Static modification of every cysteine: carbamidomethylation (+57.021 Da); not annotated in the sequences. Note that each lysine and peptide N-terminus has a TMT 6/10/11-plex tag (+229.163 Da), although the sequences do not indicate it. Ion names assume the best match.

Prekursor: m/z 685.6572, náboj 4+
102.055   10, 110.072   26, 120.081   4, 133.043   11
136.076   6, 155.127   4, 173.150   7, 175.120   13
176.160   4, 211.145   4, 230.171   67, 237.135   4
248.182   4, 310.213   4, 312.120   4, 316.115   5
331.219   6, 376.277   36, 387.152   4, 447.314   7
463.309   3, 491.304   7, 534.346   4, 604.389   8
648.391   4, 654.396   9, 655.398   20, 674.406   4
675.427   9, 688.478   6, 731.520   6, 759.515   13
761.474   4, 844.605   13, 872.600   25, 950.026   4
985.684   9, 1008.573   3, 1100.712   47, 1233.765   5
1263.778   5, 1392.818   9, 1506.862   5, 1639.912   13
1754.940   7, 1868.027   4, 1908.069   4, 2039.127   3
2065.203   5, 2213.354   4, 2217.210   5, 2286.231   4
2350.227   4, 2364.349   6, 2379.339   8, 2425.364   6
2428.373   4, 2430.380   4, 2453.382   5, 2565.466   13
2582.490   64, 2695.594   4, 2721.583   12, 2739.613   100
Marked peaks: Imm-E 102.055 | Imm-Y 136.076 | cleaved tag 230.171 | b1 331.219 | y1 376.277 | y2 491.304 | y3 604.389 | y8(2+) 674.406 | y4 675.427 | b2 688.478 | a3 731.520 | b3 759.515 | a4 844.605 | b4 872.600 | b5 985.684 | b6 1100.712 | y7 1233.765 | b7 1263.778 | b8 1392.818 | b9 1506.862 | y10 1639.912 | y11 1754.940 | y12 1868.027 | b12 2065.203 | b15 2364.349 | p 2739.613
Best hit: TKALIDYENSNKALDK
Estimated probability: 99%
Formula: C111[13C]16H211N25[15N]4O36 | Precursor error: +0.3 ppm | Matched intensity: 59% | Cleavages seen: 13 of 15 | From protein: Sorting nexin-5 (SNX5, Q9Y5X3) | Position in protein: 313-328 | Species: Homo sapiens | Observed mass: 2738.600 Da | Stretches of unproven order: S10-K12

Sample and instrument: Taxon: Homo sapiens. Recorded for this sample: strain: iPSC line with NKX2-1 GFP and SFTPC tdTomato reporters; material: iPSC-derived alveolar epithelial type 2 cells; genotype: doxycycline-inducible KRAS G12D in AAVS1; extract: whole proteome; tmt mix: doxycycline vs vehicle. The peptides come from proteins digested with trypsin. Acquisition instrument: Q Exactive HF-X. The peak lists were processed by MaxQuant, which moves fragments of known charge to their 1+ m/z.